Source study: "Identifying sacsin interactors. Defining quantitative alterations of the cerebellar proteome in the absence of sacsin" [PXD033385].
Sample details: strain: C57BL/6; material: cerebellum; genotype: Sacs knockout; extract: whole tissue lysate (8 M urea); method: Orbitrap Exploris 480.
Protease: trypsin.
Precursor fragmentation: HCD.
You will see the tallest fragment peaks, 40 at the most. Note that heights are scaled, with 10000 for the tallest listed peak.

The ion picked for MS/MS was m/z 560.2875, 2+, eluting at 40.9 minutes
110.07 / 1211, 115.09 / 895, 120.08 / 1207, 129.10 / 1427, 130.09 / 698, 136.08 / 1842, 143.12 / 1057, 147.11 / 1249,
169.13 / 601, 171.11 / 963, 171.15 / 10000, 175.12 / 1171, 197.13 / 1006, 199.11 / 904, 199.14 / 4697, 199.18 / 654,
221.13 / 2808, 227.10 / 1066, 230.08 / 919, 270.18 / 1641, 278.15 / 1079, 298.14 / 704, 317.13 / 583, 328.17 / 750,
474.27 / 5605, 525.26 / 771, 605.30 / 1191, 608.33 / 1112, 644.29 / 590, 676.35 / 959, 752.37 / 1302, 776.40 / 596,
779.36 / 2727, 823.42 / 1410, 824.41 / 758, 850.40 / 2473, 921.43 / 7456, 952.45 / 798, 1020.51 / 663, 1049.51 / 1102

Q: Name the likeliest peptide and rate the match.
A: VVAACAMPVMK [very high, 99%]

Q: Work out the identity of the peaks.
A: 129.10 [y1-H2O] | 130.09 [y1-NH3] | 143.12 [internal-VA-CO] | 147.11 [y1] | 169.13 [internal-PV-CO] | 171.11 [internal-VA] | 171.15 [a2] | 197.13 [internal-PV] | 199.14 [b2] | 270.18 [b3] | 278.15 [y2] | 317.13 [internal-AACA] | 328.17 [internal-MPV] | 474.27 [y4] | 676.35 [y6] | 779.36 [y7] | 824.41 [b9-H2O] | 850.40 [y8] | 921.43 [y9] | 1020.51 [y10]

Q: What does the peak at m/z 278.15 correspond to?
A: The signal at m/z 278.15 corresponds to y2, namely the last 2 residues (MK), charge 1+.

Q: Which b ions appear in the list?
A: b2 and b3.

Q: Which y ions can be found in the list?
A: y1, y2, y4, y6, y7, y8, y9 and y10.

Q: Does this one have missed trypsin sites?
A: There are none.